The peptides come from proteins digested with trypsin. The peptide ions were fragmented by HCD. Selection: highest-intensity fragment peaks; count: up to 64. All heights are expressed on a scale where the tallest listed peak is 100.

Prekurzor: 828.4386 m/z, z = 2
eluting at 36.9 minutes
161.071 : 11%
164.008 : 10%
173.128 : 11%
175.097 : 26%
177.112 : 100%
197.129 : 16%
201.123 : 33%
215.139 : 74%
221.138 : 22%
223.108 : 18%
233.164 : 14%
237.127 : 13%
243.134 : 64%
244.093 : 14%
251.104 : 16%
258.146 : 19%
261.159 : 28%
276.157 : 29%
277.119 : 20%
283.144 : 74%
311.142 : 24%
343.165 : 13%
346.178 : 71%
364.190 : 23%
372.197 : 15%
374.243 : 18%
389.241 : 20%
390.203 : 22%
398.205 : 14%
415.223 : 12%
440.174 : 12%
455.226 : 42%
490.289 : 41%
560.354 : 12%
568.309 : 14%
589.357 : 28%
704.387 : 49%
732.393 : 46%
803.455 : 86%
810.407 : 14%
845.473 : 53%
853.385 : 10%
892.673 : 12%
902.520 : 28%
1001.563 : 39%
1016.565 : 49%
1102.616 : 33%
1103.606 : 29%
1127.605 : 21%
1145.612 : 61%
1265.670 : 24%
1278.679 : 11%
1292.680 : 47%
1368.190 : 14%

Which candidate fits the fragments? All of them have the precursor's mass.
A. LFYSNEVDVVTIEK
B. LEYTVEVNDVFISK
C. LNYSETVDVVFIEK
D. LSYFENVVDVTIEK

(D)
Matched b and y ions stand at 8 for A, 1 for B, 3 for C and 12 for D.

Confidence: 0.90
Peak labels: 173.128 a2, 201.123 b2, 258.146 y2-H2O, 276.157 y2, 343.165 internal ENV, 346.178 b3-H2O, 364.190 b3, 389.241 y3, 415.223 internal VDVT, 490.289 y4, 589.357 y5, 704.387 y6, 803.455 y7, 902.520 y8, 1016.565 y9, 1127.605 y10-H2O, 1145.612 y10, 1292.680 y11